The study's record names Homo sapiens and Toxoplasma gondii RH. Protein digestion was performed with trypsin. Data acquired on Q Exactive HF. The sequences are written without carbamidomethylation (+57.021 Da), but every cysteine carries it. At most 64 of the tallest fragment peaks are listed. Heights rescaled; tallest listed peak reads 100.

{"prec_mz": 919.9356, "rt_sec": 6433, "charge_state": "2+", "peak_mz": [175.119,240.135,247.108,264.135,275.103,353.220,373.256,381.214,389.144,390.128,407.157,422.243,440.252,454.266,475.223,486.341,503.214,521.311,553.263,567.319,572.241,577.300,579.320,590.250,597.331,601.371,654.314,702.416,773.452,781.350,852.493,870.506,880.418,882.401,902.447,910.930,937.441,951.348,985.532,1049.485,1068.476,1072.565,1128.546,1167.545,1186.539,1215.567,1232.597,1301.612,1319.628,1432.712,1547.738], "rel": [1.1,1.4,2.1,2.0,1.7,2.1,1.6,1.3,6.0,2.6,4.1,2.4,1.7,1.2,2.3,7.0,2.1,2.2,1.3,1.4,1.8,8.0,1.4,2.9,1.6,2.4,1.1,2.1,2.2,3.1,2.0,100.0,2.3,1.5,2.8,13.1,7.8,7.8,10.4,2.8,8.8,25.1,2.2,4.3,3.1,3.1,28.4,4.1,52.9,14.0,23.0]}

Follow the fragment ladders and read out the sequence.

From precursor m/z 919.9356 and charge 2+, the neutral mass comes to 1837.857 Da.

y series, C-terminal end first, starting from the mass of water plus a proton (19.018):
y1 175.119: +156.101 = R
y3 373.256: +198.137 = a gap consistent with V + V
y4 486.341: +113.085 = L/I
y5 601.371: +115.030 = D
y6 702.416: +101.045 = T
y7 773.452: +71.036 = A
y8 870.506: +97.054 = P
y9 985.532: +115.026 = D
y10 1072.565: +87.033 = S
y11 1232.597: +160.032 = C(+57.02)
y12 1319.628: +87.031 = S
y13 1432.712: +113.084 = L/I
y14 1547.738: +115.026 = D
Last y ion to whole peptide (MH+): 291.13 = maybe Q + Y; order not shown

Result: <291.13>DLSCSDPATDL<198.137>R, incomplete where a mass is shown. Any L could be I.

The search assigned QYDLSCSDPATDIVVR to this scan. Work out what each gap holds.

QY weighs 291.122, for the gap of 291.13.
VV weighs 198.137, for the gap of 198.137.
The peptide's calculated mass is 1837.852 Da.

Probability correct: 0.99
Annotated peaks: y1 = 175.12 | a2 = 264.14 | b2-NH3 = 275.10 | y3 = 373.26 | b3-H2O = 389.14 | b3-NH3 = 390.13 | b3 = 407.16 | y4 = 486.34 | b4-NH3 = 503.21 | b5-NH3 = 590.25 | y5 = 601.37 | y6 = 702.42 | y7 = 773.45 | y8-H2O = 852.49 | y8 = 870.51 | parent-H2O^2 = 910.93 | b8-H2O = 951.35 | y9 = 985.53 | y10 = 1072.57 | y11-NH3 = 1215.57 | y11 = 1232.60 | y12-H2O = 1301.61 | y12 = 1319.63 | y13 = 1432.71 | y14 = 1547.74